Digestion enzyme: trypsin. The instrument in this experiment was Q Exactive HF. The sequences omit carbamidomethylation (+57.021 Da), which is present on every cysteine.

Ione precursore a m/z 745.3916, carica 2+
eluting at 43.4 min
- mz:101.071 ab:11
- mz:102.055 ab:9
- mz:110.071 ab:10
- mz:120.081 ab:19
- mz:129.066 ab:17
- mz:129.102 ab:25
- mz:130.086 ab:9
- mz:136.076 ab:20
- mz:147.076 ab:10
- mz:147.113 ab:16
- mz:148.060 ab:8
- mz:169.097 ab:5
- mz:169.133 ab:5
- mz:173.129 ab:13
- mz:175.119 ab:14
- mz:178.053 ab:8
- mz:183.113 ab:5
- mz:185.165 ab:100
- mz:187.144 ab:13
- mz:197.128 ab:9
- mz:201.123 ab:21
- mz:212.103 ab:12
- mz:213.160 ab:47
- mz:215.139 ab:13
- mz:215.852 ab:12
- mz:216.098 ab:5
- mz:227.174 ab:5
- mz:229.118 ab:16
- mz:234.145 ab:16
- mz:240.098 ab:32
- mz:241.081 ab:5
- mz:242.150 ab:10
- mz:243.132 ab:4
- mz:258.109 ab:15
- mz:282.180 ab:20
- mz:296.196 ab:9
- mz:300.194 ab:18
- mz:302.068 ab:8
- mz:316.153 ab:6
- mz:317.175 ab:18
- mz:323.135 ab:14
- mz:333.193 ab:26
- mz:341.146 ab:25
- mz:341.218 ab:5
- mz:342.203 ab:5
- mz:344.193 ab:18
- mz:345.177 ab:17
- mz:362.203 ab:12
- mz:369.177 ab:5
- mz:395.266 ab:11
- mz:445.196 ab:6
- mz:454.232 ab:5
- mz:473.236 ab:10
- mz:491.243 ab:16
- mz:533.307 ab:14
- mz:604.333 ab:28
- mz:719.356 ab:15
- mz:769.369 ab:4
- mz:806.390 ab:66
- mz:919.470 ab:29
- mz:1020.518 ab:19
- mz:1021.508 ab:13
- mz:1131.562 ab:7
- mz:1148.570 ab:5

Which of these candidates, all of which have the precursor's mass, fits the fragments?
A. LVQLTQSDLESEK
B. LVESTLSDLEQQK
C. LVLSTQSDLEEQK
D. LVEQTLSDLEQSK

Answer: D (LVEQTLSDLEQSK). Looking at matched b and y ions, we get 3 for A, 4 for B, 2 for C and 12 for D.

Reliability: 99%
Assignments: {"y1": 147.113, "y2": 234.145, "y3": 362.203, "y4": 491.243, "y5": 604.333, "y6": 719.356, "y7": 806.390, "y8": 919.470, "y9": 1020.518, "y10": 1148.570, "b2": 213.160, "b3": 342.203, "y1-18": 129.102, "y1-17": 130.086, "y3-18": 344.193, "y3-17": 345.177, "y4-18": 473.236, "y10-17": 1131.562, "a2": 185.165, "LS-28 internal": 173.129, "LS-18 internal": 183.113, "TL-28 internal": 187.144, "TL-18 internal": 197.128, "LS internal": 201.123, "TL internal": 215.139, "QS internal": 216.098, "VE internal": 229.118, "EQ-18 internal": 240.098, "LE internal": 243.132, "EQ internal": 258.109, "LSD internal": 316.153, "SDLE internal": 445.196, "immonium Q": 101.071, "immonium E": 102.055}